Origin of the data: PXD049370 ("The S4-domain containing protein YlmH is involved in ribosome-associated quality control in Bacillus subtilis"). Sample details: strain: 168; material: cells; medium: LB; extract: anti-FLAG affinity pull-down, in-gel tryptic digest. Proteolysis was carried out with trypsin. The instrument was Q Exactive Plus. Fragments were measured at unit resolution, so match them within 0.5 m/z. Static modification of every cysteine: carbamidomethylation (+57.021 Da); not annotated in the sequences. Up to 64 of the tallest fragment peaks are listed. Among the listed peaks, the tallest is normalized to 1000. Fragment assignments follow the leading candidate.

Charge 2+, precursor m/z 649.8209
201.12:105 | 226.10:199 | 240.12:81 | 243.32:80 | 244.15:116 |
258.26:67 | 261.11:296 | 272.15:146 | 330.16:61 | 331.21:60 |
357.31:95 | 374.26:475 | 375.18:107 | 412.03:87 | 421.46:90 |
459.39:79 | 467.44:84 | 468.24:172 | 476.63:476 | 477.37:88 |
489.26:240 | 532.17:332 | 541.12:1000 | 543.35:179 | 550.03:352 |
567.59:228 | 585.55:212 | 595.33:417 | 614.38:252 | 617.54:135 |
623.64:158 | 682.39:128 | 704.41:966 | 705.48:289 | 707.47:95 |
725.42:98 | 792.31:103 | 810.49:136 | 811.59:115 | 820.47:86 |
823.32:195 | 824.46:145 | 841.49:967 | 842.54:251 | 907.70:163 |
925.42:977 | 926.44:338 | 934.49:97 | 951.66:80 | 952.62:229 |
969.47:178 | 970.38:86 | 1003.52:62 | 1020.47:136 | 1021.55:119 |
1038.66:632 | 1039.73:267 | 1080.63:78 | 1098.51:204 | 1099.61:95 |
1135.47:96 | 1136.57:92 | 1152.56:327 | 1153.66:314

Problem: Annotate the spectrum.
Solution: 261.11 [y2 +NK], 374.26 [y3 +I], 489.26 [y4 +D], 704.41 [y6 +SQ], 841.49 [y7 +H], 421.46 [y7^2], 969.47 [y8 +Q], 1098.51 [y9 +E], 550.03 [y9^2], 201.12 [b2 +SL], 330.16 [b3 +E], 595.33 [b5 +QH], 682.39 [b6 +S], 810.49 [b7 +Q], 925.42 [b8 +D], 1038.66 [b9 +I], 1152.56 [b10 +N], 243.32 [y2-H2O], 244.15 [y2-NH3], 951.66 [y8-H2O], 1080.63 [y9-H2O], 792.31 [b7-H2O], 1020.47 [b9-H2O], 1135.47 [b10-NH3], 375.18 [y3 isotope], 705.48 [y6 isotope], 842.54 [y7 isotope], 926.44 [b8 isotope], 970.38 [y8 isotope], 1039.73 [b9 isotope], 1099.61 [y9 isotope]

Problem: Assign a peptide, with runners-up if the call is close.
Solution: SLEQHSQDINK - confident, 99%